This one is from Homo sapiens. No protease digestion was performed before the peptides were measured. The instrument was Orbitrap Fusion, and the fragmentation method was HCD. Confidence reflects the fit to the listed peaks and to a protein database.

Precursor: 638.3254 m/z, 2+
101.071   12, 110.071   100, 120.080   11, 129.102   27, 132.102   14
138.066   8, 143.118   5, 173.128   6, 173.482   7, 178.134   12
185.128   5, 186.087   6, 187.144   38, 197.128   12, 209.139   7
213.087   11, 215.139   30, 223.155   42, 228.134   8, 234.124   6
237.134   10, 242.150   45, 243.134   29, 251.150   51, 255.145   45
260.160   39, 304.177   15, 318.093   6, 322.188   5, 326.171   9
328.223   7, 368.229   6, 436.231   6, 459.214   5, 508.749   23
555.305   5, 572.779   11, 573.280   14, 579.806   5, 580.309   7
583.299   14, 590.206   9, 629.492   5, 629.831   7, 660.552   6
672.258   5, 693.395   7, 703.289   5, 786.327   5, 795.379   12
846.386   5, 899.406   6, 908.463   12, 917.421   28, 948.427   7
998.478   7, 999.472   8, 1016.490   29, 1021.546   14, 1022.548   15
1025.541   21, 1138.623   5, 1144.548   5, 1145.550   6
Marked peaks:
- imm Q, 101.071
- y1, 132.102
- a2, 187.144
- b2-H2O, 197.128
- b2, 215.139
- y2-H2O, 242.150
- y2-NH3, 243.134
- y2, 260.160
- int SDD, 318.093
- b3, 328.223
- b8, 846.386
- b9-H2O, 899.406
- b9, 917.421
- y9, 948.427
- b10-H2O, 998.478
- b10-NH3, 999.472
- b10, 1016.490
- b11, 1144.548
- b11 iso1, 1145.550
Top hit: TLISDDSNAVQL
Certainty: 99%
Lower-ranked matches: none
Modifications: none; Elemental formula: C53H90N14O22; Theoretical neutral mass: 1274.6354 Da; Matched intensity: 35%; Backbone bonds with an ion: 6 of 11; Source protein: Phospholipase A-2-activating protein (PLAA, Q9Y263); Taxon: Homo sapiens; Measured neutral mass: 1274.636 Da; Stretches of unproven order: T1-L2, S4-N8
Apparently also in the isolation window: HLANFPDIIHV/2 at m/z 638.35, with b2 251.150, y2 255.145, b3 322.188, y3 368.229, b4 436.231, b5 583.299, y6 693.395, b7 795.379, b8 908.463, b9 1021.546, y9 1025.541, y10 1138.623